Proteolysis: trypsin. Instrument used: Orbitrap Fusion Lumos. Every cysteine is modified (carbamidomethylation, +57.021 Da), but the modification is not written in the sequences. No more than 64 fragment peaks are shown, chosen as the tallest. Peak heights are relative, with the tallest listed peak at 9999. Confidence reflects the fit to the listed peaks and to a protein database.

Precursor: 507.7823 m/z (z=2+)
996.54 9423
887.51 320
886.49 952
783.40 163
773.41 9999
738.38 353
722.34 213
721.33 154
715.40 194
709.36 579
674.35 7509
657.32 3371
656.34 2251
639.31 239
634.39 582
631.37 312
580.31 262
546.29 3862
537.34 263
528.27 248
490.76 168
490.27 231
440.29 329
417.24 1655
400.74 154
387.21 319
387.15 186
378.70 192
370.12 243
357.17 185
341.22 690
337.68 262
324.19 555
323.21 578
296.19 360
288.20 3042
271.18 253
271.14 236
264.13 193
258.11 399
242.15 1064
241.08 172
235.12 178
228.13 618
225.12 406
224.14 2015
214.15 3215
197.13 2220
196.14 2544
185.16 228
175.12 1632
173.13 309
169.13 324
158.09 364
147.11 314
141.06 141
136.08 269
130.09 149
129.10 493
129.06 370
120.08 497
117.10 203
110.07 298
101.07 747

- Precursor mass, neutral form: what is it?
  In daltons, 1013.550, from (m/z − 1.00728) × 2.

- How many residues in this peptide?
  Residues: 8.

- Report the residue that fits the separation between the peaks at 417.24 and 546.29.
  Subtraction gives 129.05, which matches the residue mass of glutamate (E) (129.04).

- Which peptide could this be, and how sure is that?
  QLVQEELR
Certainty: almost certain
Could also be: nothing close

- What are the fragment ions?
  773.41 y6
674.35 y5
546.29 y4
657.32 y5-17
214.15 a2
288.20 y2
656.34 y5-18
224.14 b2-18
417.24 y3
175.12 y1
242.15 b2
886.49 y7
101.07 a1
341.22 b3
228.13 internal VQ
709.36 b6-18
323.21 b3-18
324.19 b3-17
225.12 b2-17
258.11 internal QE
158.09 y1-17
387.21 y6^2+
580.31 b5-18
337.68 y5^2+
271.18 y2-17
528.27 y4-18
378.70 y6-17^2+
357.17 internal VQE

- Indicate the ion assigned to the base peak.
  The peak at m/z 773.41 belongs to y6, i.e. the last 6 residues (VQEELR), charge 1+.

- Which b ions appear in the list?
  b2 and b3.

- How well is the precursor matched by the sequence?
  Referenced to the computed m/z of 507.7826, the error is -0.5 ppm.